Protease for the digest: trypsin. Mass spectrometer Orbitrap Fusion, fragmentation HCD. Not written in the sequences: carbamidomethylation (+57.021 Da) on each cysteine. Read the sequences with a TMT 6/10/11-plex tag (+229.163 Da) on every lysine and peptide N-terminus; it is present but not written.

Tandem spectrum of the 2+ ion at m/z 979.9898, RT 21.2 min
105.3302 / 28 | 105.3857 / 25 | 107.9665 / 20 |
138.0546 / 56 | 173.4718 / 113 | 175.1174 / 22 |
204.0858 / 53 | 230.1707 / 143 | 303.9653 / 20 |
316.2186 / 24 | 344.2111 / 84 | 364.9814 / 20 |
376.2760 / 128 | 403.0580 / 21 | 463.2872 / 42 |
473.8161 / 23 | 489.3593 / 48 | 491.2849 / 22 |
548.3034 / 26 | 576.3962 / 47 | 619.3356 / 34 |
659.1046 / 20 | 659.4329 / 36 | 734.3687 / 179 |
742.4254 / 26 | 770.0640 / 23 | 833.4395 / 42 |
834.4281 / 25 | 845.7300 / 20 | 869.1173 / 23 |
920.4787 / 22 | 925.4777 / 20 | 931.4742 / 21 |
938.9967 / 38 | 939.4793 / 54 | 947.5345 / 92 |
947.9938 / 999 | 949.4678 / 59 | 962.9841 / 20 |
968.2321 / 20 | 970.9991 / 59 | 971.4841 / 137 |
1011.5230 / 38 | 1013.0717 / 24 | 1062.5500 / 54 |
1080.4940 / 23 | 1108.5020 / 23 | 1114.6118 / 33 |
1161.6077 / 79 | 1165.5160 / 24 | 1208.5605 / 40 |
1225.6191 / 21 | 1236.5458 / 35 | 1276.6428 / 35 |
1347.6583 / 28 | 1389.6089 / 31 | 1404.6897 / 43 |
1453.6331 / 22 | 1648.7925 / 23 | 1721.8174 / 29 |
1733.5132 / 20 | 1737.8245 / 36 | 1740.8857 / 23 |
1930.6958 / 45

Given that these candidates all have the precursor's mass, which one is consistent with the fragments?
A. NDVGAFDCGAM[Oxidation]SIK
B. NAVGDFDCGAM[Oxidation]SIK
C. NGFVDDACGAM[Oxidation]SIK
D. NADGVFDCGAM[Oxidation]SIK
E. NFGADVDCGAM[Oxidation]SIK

E, peptide NFGADVDCGAM[Oxidation]SIK.

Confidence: 99%
What each peak is: p-CH4SO^2+ at 947.9938; b5 at 734.3687; whole tag at 230.1707; p-NH3^2+ at 971.4841; y1 at 376.2760; b1 at 344.2111; y9-CH4SO at 1161.6077; p-H2O^2+ at 970.9991; y8-CH4SO at 1062.5500; y2 at 489.3593; y3 at 576.3962; a2 at 463.2872; b6 at 833.4395; a10 at 1208.5605; y7 at 1011.5230; y4-CH4SO at 659.4329; b10 at 1236.5458; y10-CH4SO at 1276.6428; b4 at 619.3356; b3 at 548.3034; a1 at 316.2186; b9 at 1165.5160; b8 at 1108.5020; a8 at 1080.4940; b2 at 491.2849; y9 at 1225.6191